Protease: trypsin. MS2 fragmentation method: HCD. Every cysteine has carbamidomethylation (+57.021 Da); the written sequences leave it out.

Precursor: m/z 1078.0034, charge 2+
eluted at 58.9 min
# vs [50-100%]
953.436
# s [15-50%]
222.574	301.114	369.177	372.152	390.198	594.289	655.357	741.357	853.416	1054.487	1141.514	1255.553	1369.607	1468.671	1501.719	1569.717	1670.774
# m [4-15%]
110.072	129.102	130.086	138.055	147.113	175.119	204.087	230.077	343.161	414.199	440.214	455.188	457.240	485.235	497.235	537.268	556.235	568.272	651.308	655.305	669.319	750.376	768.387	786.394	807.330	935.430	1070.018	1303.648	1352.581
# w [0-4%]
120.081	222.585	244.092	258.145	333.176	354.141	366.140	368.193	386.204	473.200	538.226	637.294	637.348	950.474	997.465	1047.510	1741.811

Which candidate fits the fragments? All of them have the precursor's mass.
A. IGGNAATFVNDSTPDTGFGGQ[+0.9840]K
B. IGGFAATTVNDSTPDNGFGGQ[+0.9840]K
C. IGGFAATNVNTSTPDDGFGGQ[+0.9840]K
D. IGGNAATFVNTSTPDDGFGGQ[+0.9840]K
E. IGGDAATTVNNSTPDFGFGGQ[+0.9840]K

E, peptide IGGDAATTVNNSTPDFGFGGQ[+0.9840]K. b and y ions that find a matching peak: 5 for A, 6 for B, 5 for C, 5 for D and 19 for E.

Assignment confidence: high, 99%
Marked peaks: 120.081: imm(F), 129.102: y1-H2O, 130.086: y1-NH3, 147.113: y1, 230.077: int. GGD, 244.092: int. GDA, 258.145: y2-H2O, 301.114: int. GGDA, 333.176: y3, 343.161: b4, 386.204: a5, 390.198: y4, 414.199: b5, 457.240: a6, 485.235: b6, 537.268: y5, 568.272: b7-H2O, 594.289: y6, 669.319: b8-H2O, 741.357: y7, 768.387: b9-H2O, 786.394: b9, 935.430: y9-H2O, 953.436: y9, 997.465: b11-NH3, 1054.487: y10, 1141.514: y11, 1255.553: y12, 1352.581: y13-NH3, 1369.607: y13, 1468.671: y14, 1569.717: y15, 1670.774: y16, 1741.811: y17